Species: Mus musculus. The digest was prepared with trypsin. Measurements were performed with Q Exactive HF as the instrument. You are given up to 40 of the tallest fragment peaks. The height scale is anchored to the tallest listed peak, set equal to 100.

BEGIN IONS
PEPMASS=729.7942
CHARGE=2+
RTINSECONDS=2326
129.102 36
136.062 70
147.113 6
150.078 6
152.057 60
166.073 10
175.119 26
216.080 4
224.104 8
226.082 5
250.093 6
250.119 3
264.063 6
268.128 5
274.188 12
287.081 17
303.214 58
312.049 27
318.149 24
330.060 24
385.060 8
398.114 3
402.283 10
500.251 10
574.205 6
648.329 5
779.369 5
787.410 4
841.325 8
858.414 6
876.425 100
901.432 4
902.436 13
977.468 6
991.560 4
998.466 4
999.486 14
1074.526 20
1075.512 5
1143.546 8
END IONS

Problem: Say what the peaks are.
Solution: 175.12 = y1, 303.21 = y2, 648.33 = y5, 779.37 = y6, 876.43 = y7, 977.47 = y8, 1074.53 = y9, 385.06 = b3, 858.41 = y7-H2O, 1143.55 = y10-H3PO4, 287.08 = b3-H3PO4

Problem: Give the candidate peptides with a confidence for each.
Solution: C[Carbamidomethyl]GS[Phospho]PTPMETDKR (prob. 99%)

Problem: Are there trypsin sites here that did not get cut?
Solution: 1, C-terminal to K11.

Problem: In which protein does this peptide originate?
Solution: Kinase (Itpkb, B2RXC2), residues 272 to 283.

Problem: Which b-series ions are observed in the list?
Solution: b3.

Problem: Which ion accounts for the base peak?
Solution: The annotation at m/z 876.425 is y7, which stands for the last 7 residues (PMETDKR), charge 1+.